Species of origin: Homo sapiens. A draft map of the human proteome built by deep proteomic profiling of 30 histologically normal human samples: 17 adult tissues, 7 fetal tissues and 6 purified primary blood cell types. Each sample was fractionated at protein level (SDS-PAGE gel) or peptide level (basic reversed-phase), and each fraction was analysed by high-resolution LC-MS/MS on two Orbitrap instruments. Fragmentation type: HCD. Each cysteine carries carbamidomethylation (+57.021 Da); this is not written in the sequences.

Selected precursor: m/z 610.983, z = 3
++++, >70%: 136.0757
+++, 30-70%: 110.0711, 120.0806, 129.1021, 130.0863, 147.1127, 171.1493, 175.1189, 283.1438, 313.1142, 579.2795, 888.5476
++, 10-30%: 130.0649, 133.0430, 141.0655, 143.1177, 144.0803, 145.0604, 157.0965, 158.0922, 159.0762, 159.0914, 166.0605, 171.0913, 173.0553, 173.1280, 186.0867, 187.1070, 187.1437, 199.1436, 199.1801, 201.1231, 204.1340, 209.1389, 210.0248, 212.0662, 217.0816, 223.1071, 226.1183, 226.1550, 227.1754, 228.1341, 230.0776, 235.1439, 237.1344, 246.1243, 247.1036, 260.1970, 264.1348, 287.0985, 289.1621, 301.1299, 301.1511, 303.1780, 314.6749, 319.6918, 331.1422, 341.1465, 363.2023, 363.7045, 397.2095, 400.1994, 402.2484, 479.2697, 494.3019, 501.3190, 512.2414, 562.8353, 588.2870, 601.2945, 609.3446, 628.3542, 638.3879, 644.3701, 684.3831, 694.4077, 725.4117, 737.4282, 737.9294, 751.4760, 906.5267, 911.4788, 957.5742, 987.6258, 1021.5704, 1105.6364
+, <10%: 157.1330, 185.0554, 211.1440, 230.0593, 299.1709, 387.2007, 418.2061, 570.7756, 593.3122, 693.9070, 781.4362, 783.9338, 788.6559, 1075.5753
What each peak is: 136.0757: imm Y, 175.1189: y1, 110.0711: imm H, 173.0553: b2, 402.2484: y4, 588.2870: b11-H2O^2, 501.3190: y5, 289.1621: y3, 562.8353: y10^2, 400.1994: internal VYH, 145.0604: a2, 230.0776: b3, 319.6918: y6^2, 494.3019: y9^2, 228.1341: internal LGG, 158.0922: y1-NH3, 212.0662: b3-H2O
Call: DGGQSVYHVHLHVLGGR, probability 99%
Modifications: none | Chemical formula: C80H123N27O23 | Calculated mass: 1829.9285 Da | Bonds covered: 9 of 16 | Precursor neutral mass: 1829.927 Da | Residues whose order the peaks leave open: D1-G2, Q4-Y7, V9-L11